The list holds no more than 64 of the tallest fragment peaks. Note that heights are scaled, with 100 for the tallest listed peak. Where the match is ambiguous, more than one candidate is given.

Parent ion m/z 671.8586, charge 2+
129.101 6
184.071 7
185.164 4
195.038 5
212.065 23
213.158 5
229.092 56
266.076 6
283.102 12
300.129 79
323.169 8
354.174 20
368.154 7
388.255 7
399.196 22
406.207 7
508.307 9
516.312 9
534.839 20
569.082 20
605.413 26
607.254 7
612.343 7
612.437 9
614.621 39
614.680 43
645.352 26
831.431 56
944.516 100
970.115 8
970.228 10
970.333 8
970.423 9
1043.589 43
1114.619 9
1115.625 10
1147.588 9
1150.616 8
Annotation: 388.255 y3 +QLK, 516.312 y4 +Q, 645.352 y5 +E, 831.431 y6 +W, 944.516 y7 +L, 1043.589 y8 +V, 1114.619 y9 +A, 229.092 b2 +NN, 300.129 b3 +A, 399.196 b4 +V, 129.101 y1-H2O, 212.065 b2-NH3, 283.102 b3-NH3, 185.164 internal VL-CO, 213.158 internal VL, 1115.625 y9 M+1
Sequence: NNAVLWEQQLK (very strong)
Formula: C60H95N17O18 | Precursor mass error: -1.1 ppm | Bonds covered: 7 of 10 | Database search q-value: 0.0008 | Precursor neutral mass: 1341.703 Da

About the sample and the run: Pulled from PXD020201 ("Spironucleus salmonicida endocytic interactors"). The sample comes from Spironucleus salmonicida. The sample: extract: native anti-HA co-immunoprecipitation eluate. Protein digestion was performed with trypsin. Spectrometer: Orbitrap Fusion Lumos.